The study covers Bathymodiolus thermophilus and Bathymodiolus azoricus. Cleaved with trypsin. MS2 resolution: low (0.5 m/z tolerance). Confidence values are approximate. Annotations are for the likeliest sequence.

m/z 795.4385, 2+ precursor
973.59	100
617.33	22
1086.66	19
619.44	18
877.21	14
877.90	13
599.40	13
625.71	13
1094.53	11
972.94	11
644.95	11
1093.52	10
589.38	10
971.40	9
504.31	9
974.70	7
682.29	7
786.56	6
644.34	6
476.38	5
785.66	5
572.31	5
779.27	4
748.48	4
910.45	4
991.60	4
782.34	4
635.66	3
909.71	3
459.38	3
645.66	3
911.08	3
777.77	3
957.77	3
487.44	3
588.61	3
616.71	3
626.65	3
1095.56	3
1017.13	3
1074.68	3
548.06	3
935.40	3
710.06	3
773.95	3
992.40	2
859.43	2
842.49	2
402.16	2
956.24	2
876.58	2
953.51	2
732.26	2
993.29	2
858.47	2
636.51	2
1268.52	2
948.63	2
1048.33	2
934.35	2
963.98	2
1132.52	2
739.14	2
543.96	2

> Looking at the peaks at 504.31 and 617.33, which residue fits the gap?
The residue matching the gap of 113.02 is leucine or isoleucine (L/I), residue mass 113.08.

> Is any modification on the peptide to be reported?
No reportable modification.

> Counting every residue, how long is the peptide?
Residue count: 14.

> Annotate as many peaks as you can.
y5+ 619.44, y6+ +E 748.48, y7+ +Q 876.58, y8+ +P 973.59, y9+ +L 1086.66, y10++ +Y 625.71, b5+ 504.31, b6+ +L 617.33, b8+ +PQ 842.49, y7-H2O+ 858.47, y11-H2O++ 644.95, b6-H2O+ 599.40, b9-H2O+ 953.51, a5+ 476.38, a6+ 589.38, y8+ iso1 974.70

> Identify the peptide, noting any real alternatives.
LGLGYLPQEPSIFR (99%)

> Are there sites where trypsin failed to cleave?
Count: 0.

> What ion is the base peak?
m/z 973.59 is assigned as y8+, that is, the last 8 residues (PQEPSIFR), charge 1+.